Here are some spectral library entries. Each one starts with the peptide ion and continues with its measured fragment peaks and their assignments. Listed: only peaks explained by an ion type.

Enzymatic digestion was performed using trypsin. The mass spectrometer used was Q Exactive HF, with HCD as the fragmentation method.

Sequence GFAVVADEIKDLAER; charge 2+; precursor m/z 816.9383
120.081, 33 imm(F);
143.118, 15 int(AV-CO);
157.134, 8 int(LA-CO);
171.113, 12 int(AV);
171.150, 6 int(VV-CO);
175.120, 28 y1;
177.103, 24 a2;
185.129, 8 int(LA);
187.072, 4 int(AD);
199.145, 4 int(VV);
201.124, 9 int(DL-CO);
205.098, 44 b2;
215.140, 7 int(EI-CO);
229.119, 5 int(DL);
243.134, 4 int(EI);
270.182, 5 int(AVV);
276.135, 100 b3;
304.165, 5 y2;
347.209, 23 a4;
375.204, 47 b4;
446.277, 6 a5;
474.273, 7 b5;
488.284, 27 y4;
580.304, 12 y10²⁺;
603.311, 16 y5;
629.838, 17 b12²⁺;
679.373, 10 y12²⁺;
679.874, 10 y12²⁺ iso1;
714.890, 9 y13²⁺;
731.407, 19 y6;
844.491, 16 y7;
973.534, 19 y8;
1088.562, 30 y9;
1159.599, 65 y10;
1258.668, 52 b12;
1357.739, 8 y12
P(correct): 0.99